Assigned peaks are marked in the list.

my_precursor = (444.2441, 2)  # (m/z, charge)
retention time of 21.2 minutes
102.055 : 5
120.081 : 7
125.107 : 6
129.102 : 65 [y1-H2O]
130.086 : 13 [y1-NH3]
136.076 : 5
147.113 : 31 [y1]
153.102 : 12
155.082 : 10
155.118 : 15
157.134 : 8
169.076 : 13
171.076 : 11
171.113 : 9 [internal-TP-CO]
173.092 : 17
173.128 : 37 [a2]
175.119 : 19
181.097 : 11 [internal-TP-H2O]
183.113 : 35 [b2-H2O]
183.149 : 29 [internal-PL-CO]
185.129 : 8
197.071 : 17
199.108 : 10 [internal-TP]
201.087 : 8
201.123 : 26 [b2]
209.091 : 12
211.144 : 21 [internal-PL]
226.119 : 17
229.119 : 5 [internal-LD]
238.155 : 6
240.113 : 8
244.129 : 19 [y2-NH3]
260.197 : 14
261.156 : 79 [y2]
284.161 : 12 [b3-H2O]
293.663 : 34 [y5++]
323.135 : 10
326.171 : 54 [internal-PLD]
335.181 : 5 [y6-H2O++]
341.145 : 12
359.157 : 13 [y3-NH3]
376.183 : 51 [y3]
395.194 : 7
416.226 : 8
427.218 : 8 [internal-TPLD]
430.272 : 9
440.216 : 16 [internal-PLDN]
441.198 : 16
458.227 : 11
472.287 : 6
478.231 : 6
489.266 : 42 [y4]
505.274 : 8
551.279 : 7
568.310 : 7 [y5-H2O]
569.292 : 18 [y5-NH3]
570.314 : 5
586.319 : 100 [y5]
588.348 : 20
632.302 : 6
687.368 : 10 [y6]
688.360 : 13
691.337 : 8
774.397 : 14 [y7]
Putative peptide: LSTPLDNK - 0.99
Mods: none
Calculated monoisotopic mass: 886.4760 Da
Matched intensity: 68%
Cleavages seen: 7 of 7
Measured neutral mass: 886.474 Da

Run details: Spectra were acquired by HCD fragmentation. Material: synthetic peptides.